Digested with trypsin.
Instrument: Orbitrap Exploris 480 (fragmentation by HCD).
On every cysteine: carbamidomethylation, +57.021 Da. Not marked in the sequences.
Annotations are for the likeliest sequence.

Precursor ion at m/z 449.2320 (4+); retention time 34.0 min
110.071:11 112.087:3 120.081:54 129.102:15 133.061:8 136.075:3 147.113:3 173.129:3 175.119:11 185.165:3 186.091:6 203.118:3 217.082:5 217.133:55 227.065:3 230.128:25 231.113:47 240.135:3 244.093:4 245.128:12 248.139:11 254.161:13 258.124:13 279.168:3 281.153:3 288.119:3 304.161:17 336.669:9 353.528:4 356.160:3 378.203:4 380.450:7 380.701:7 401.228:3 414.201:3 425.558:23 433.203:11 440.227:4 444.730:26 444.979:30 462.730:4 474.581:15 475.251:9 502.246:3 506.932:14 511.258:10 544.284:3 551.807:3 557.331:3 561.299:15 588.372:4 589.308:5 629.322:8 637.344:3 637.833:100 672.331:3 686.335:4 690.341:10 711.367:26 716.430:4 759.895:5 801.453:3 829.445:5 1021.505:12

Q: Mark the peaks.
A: imm H at 110.071, imm R-NH3 at 112.087, imm F at 120.081, y(1) at 175.119, int FP-CO at 217.133, int FP at 245.128, a(2) at 248.139, int PR at 254.161, b(2)-H2O at 258.124, y(4) 2+ at 281.153, y(2) at 304.161, y(5)-H2O 2+ at 336.669, b(3)-NH3 at 356.160, b(6)-H2O 2+ at 378.203, y(12) 4+ at 380.450, y(12) 4+ 13C at 380.701, int FPR at 401.228, y(6) 2+ at 414.201, y(10) 3+ at 425.558, y(3) at 433.203, precursor-H2O 4+ at 444.730, precursor-NH3 4+ at 444.979, y(7) 2+ at 462.730, y(11) 3+ at 474.581, b(8)-H2O 2+ at 475.251, b(4)-H2O at 502.246, y(12) 3+ at 506.932, y(8) 2+ at 511.258, y(4) at 561.299, y(9) 2+ at 589.308, y(10)-NH3 2+ at 629.322, y(10) 2+ at 637.833, y(5)-H2O at 672.331, y(5) at 690.341, y(11) 2+ at 711.367, y(12) 2+ at 759.895, y(8) at 1021.505

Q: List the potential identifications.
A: QFPFPRPPHQ[Deamidated]KEER
Confidence: 99%